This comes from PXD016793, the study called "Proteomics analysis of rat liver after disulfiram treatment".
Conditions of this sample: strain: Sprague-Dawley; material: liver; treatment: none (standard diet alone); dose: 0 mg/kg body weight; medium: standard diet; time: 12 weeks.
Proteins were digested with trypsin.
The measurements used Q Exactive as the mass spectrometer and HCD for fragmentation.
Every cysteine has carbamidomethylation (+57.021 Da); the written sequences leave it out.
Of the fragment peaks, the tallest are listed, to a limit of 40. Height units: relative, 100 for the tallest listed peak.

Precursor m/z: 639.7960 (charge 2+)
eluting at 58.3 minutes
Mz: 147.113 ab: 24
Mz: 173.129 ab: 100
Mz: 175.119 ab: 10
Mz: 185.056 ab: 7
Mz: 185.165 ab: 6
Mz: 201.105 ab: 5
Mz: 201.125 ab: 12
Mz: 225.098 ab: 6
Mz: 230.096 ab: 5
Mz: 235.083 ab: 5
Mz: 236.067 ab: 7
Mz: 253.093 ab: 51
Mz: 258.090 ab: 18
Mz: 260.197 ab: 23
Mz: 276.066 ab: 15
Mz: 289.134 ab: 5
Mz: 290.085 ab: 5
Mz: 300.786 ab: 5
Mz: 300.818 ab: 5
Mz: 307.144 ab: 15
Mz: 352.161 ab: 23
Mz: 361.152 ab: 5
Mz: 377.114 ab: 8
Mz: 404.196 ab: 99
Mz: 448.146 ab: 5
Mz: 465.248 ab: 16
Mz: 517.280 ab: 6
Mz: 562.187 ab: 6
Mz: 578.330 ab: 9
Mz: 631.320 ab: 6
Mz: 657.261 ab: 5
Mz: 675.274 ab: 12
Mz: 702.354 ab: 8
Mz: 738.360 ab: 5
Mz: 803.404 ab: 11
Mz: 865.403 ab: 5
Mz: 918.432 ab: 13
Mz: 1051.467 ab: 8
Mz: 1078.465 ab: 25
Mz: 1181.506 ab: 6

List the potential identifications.
SICDTANIPCK (almost certain)

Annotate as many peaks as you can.
147.113 is y1, 173.129 is a2, 201.125 is b2, 230.096 is int. PC-CO, 258.090 is int. PC, 276.066 is int. CD, 289.134 is y2-H2O, 307.144 is y2, 361.152 is b3, 377.114 is int. CDT, 404.196 is y3, 448.146 is int. CDTA, 517.280 is y4, 631.320 is y5, 702.354 is y6, 803.404 is y7, 918.432 is y8, 1078.465 is y9
Looks chimeric with: DHVLLCEGEDCKSDLK, charge 3, m/z 639.96; its peaks: 253.093 is b2, 260.197 is y2, 352.161 is b3, 465.248 is b4, 578.330 is b5, 738.360 is b6, 865.403 is y7, 1051.467 is y9